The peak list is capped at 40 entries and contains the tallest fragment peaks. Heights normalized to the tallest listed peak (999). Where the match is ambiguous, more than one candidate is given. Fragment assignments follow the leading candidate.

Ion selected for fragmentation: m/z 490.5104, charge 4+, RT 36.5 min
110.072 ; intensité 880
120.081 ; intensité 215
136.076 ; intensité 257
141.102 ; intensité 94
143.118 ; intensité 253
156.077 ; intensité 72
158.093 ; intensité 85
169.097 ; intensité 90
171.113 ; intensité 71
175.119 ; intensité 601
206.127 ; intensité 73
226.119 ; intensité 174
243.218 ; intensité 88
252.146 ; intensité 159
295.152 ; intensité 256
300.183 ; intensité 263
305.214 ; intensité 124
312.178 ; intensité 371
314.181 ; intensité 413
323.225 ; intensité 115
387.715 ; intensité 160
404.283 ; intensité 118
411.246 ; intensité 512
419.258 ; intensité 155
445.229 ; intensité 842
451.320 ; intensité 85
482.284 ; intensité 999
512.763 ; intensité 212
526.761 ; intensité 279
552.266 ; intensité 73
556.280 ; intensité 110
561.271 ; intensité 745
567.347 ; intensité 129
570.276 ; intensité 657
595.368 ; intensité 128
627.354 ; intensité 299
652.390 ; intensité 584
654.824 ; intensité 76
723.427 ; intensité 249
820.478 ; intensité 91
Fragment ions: 175.119: y1+ +R, 312.178: y2+ +H, 411.246: y3+ +V, 206.127: y3++, 482.284: y4+ +A, 595.368: y5+ +L, 652.390: y6+ +G, 723.427: y7+ +A, 820.478: y8+ +P, 419.258: b1+ +[TMTpro]-N, 627.354: b3+ +AH, 314.181: b3++, 387.715: b4++ +F, 445.229: b5++ +D, 526.761: b6++ +Y, 570.276: b7++ +S, 158.093: y1-NH3+, 295.152: y2-NH3+, 561.271: b7-H2O++, 141.102: int PA-CO, 143.118: int GL-CO, 169.097: int PA, 171.113: int GL, 226.119: int PAG, 110.072: imm H, 120.081: imm F, 136.076: imm Y, 305.214: tag ion
Peptide call: [TMTpro]-NAHFDYSPAGLAVHR
Probability: 99%
Modified residues: a TMTpro tag on the N-terminus | Intensity explained: 87% | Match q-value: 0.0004 | Protein match: Headcase protein homolog (HECA, Q9UBI9) | Residues: 319-333

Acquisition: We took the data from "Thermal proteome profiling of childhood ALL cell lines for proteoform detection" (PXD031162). The sample material stems from Homo sapiens. Recorded for this sample: material: cells; health: childhood B cell precursor acute lymphoblastic leukemia; extract: soluble protein after heat treatment; fraction: 55. The peptides come from proteins digested with trypsin. The mass spectrometer used was Q Exactive HF, with HCD as the fragmentation method.